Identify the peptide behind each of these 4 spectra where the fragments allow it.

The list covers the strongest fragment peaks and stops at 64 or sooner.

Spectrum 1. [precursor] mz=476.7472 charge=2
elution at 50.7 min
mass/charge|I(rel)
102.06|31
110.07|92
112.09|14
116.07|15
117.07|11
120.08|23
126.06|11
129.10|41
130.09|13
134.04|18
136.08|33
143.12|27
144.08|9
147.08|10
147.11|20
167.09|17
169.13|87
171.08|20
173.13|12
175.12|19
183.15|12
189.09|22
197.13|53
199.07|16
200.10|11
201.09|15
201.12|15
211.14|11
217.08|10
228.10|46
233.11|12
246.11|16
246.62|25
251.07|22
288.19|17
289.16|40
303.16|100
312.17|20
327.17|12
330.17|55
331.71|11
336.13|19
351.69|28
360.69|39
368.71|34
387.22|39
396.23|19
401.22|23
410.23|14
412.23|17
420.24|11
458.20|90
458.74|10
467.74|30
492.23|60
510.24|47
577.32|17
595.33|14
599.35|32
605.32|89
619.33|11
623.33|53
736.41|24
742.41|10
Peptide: ESHRLPVD [confident]
Mods: none
Precursor mass error: +2.6 ppm
Source protein: Desmoplakin (DSP, P15924)
Precursor neutral mass: 951.480 Da
Peptide ends: one end was not made by the enzyme
Residues whose order the peaks leave open: none
Matched peaks: 134.04 y1, 233.11 y2, 330.17 y3, 599.35 y5, 736.41 y6, 368.71 y6 2+, 412.23 y7 2+, 217.08 b2, 510.24 b4, 623.33 b5, 312.17 b5 2+, 360.69 b6 2+, 410.23 b7 2+, 199.07 b2-H2O, 336.13 b3-H2O, 492.23 b4-H2O, 246.62 b4-H2O 2+, 605.32 b5-H2O, 303.16 b5-H2O 2+, 351.69 b6-H2O 2+, 401.22 b7-H2O 2+, 102.06 a1, 189.09 a2, 595.33 a5, 467.74 prec-H2O 2+, 169.13 int. PV-CO, 183.15 int. LP-CO, 197.13 int. PV, 211.14 int. LP, 110.07 imm. H, 112.09 imm. R-NH3

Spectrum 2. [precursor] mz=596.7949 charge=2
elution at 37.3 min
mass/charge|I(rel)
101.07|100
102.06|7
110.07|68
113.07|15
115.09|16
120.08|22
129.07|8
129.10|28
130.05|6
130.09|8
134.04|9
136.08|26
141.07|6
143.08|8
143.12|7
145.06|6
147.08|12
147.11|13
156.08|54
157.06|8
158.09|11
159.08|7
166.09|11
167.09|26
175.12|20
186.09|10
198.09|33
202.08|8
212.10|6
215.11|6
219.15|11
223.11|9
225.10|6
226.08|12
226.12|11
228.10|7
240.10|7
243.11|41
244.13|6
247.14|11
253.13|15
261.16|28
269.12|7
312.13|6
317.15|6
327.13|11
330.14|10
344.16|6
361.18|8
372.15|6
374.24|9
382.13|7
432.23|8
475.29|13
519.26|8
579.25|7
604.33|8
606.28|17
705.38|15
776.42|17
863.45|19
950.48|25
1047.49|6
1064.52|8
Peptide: [+57.0215]-ANSSATETINK [likely]
Precursor neutral mass: 1191.575 Da
Matched peaks: 147.11 y1, 261.16 y2, 374.24 y3, 475.29 y4, 604.33 y5, 705.38 y6, 776.42 y7, 863.45 y8, 432.23 y8 2+, 950.48 y9, 1064.52 y10, 129.07 b1, 243.11 b2, 330.14 b3, 129.10 y1-H2O, 130.09 y1-NH3, 244.13 y2-NH3, 1047.49 y10-NH3, 225.10 b2-H2O, 226.08 b2-NH3, 312.13 b3-H2O, 101.07 a1, 215.11 a2, 102.06 imm. E

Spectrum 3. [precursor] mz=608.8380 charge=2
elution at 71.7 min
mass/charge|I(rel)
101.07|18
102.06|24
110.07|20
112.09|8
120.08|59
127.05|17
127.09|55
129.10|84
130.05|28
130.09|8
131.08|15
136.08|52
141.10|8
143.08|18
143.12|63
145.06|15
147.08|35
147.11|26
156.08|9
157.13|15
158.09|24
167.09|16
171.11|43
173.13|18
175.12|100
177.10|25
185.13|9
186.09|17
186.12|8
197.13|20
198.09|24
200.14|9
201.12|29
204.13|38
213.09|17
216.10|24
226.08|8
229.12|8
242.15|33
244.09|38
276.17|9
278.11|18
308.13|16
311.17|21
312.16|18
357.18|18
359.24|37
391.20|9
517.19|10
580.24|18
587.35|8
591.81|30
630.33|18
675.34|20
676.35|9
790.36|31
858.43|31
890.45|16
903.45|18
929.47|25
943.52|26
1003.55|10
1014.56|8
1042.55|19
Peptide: [+57.0215]-RLSSEVEALR [likely]
Precursor neutral mass: 1215.661 Da
Matched peaks: 175.12 y1, 359.24 y3, 587.35 y5, 890.45 y8, 1003.55 y9, 630.33 b5, 858.43 b7, 929.47 b8, 1042.55 b9, 158.09 y1-NH3, 1014.56 a9, 102.06 imm. E, 112.09 imm. R-NH3

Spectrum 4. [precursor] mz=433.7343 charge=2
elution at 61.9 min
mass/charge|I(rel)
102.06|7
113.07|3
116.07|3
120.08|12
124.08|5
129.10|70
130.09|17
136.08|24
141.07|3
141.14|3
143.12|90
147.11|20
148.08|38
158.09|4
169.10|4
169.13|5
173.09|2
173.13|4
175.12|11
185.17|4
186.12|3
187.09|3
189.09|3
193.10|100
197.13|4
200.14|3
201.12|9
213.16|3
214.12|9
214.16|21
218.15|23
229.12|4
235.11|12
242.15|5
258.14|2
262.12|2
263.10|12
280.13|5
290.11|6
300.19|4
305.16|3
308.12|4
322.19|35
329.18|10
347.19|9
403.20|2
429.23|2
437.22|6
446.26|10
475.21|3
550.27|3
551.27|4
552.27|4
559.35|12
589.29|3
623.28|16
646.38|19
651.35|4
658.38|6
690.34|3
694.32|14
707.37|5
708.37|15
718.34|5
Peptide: [+57.0215]-YSLVEAK [probable]
Mods: carbamidomethylation on the N-terminus
Precursor mass error: -0.6 ppm
Source protein: Desmoplakin (DSP, P15924)
Precursor neutral mass: 865.454 Da
Residues whose order the peaks leave open: none
Matched peaks: 147.11 y1, 218.15 y2, 347.19 y3, 446.26 y4, 559.35 y5, 646.38 y6, 308.12 b2, 129.10 y1-H2O, 130.09 y1-NH3, 200.14 y2-H2O, 201.12 y2-NH3, 329.18 y3-H2O, 429.23 y4-NH3, 290.11 b2-H2O, 403.20 b3-H2O, 193.10 a1, 280.13 a2, 300.19 int. SLV, 102.06 imm. E, 136.08 imm. Y

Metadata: This sample is of Homo sapiens origin. Proteins were subjected to digestion with trypsin. Setup: Q Exactive, HCD.